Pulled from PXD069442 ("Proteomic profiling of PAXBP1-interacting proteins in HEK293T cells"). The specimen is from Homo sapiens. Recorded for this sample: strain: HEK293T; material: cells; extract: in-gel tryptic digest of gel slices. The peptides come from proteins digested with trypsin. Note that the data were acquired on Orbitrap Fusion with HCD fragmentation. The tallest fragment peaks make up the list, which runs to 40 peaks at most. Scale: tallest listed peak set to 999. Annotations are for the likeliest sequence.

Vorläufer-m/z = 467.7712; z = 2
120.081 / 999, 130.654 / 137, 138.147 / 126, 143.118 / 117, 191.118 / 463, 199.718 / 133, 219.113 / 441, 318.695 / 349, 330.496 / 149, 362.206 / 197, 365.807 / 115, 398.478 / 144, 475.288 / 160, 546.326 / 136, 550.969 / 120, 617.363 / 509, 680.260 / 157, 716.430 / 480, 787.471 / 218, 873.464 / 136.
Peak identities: y3 +QSK at 362.206, y4 +L at 475.288, y5 +A at 546.326, y6 +A at 617.363, y7 +V at 716.430, y8 +A at 787.471, b2 +FA at 219.113, a2 at 191.118, F immonium at 120.081
Rank 1: FAVAALQSK
Certainty: near certain
Theoretical neutral mass: 933.5284 Da
Backbone bonds with an ion: 6 of 8
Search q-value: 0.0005
Protein: ORC ubiquitin ligase 1 (OBI1, Q5W0B1)
Protein positions: 217-225
Order not fixed by the main ion series: Q7-K9